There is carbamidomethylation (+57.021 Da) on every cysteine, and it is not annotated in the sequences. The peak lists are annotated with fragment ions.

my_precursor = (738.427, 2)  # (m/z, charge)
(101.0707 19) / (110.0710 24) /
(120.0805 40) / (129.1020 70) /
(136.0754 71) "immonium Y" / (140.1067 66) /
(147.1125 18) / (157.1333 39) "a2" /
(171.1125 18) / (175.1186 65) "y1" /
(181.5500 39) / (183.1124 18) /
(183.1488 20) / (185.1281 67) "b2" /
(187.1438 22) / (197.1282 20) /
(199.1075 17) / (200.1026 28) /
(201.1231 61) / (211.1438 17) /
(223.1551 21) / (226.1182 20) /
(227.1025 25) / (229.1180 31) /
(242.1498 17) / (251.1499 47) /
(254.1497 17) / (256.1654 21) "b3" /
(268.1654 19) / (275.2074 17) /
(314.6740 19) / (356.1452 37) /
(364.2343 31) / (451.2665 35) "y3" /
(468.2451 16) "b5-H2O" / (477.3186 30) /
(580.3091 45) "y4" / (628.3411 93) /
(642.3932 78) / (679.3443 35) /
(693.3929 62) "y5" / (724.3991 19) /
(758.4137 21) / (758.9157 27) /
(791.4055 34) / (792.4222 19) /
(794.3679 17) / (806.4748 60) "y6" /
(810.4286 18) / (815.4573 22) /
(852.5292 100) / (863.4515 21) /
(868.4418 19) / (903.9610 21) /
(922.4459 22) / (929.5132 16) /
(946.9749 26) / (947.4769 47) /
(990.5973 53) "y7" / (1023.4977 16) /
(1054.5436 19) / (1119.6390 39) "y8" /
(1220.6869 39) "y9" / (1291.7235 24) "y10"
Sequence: LAATEK(prop)LLEYLR
Probability correct: 90%
Matched intensity: 30% | Bonds covered: 9 of 11 | Species: Homo sapiens

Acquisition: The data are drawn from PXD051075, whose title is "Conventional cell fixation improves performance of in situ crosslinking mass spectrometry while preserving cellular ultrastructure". The study covers Escherichia coli and Homo sapiens. Conditions of this sample: strain: A549; material: cells; treatment: 4% formaldehyde fixation; dose: 1 mM labeling reagent; time: 30 min labeling; medium: Ham's F-12K with 10% FBS. Protein digestion was performed with trypsin. Acquisition details: instrument Orbitrap Eclipse, fragmentation HCD.